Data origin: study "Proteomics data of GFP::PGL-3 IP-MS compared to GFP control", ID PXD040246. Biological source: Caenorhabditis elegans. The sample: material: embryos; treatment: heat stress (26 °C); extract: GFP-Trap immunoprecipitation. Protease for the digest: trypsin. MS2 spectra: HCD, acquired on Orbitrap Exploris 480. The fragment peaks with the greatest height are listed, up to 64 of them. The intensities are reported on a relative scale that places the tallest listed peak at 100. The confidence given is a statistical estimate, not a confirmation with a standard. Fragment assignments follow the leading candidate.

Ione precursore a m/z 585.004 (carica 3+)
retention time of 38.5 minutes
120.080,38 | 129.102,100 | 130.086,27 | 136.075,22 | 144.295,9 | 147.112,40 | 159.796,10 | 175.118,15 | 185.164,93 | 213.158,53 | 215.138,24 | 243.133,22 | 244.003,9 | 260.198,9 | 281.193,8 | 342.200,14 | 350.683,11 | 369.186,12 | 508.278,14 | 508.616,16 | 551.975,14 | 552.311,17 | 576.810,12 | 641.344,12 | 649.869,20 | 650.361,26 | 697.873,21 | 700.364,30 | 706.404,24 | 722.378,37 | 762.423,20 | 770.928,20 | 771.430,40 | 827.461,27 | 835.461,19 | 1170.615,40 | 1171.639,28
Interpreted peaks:
mz,ion
147.11,y1 +K
260.20,y2 +L
722.38,y6
835.46,y7 +L
1170.62,y10 +PTH
649.87,y11²⁺ +K
706.40,y12²⁺ +I
770.93,y13²⁺ +E
827.46,y14²⁺ +L
551.98,y14³⁺
213.16,b2 +VL
342.20,b3 +E
129.10,y1-H2O
130.09,y1-NH3
576.81,y10-H2O²⁺
641.34,y11-NH3²⁺
185.16,a2
215.14,internal LE-CO
243.13,internal LE
120.08,imm. F
552.31,y14³⁺ iso1
Proposed peptide: VLEIKPTHLSNNFLK
Posterior probability: 0.99
Modifications: none
Theoretical neutral mass: 1751.9934 Da
Bond coverage: 9 of 14
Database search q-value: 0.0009
Observed mass: 1751.990 Da
Order taken from the database: P6-H8, S10-F13